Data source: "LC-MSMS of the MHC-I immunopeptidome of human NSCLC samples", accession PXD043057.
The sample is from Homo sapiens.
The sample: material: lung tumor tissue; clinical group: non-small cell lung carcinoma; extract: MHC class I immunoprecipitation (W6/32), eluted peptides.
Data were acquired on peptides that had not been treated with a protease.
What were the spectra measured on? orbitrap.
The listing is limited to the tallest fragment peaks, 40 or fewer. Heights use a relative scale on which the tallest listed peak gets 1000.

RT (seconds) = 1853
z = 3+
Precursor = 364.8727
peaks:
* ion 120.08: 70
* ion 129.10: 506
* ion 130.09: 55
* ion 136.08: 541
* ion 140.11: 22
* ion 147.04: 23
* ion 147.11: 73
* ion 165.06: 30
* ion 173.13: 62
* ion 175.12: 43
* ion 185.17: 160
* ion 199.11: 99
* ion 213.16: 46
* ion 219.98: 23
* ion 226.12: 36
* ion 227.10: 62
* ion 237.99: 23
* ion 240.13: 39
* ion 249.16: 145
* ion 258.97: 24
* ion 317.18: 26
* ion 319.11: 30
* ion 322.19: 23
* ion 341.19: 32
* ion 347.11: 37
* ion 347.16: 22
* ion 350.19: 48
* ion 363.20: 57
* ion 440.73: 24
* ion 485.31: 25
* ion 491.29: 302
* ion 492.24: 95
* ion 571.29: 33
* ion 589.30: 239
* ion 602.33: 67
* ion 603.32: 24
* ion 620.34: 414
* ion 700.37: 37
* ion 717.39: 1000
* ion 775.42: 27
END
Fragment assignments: {"y1": 147.11, "y4": 491.29, "y5": 620.34, "y6": 717.39, "y7++": 440.73, "b2": 213.16, "y1-H2O": 129.10, "y1-NH3": 130.09, "y5-NH3": 603.32, "y6-NH3": 700.37, "y6-H2O++": 350.19, "a2": 185.17, "int(PE-CO)": 199.11, "int(PE)": 227.10, "int(PETSR)": 571.29, "immonium Y": 136.08}
Likeliest peptide: VLYPETSRK
Match confidence: secure, 99%
Modifications: none | Molecular formula: C49H81N13O15 | Precursor mass error: -1.1 ppm | Share of listed intensity explained: 74% | Backbone bonds with an ion: 5 of 8 | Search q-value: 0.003 | Species: Homo sapiens | Neutral mass: 1091.596 Da | Stretches of unproven order: V1-L2, T6-R8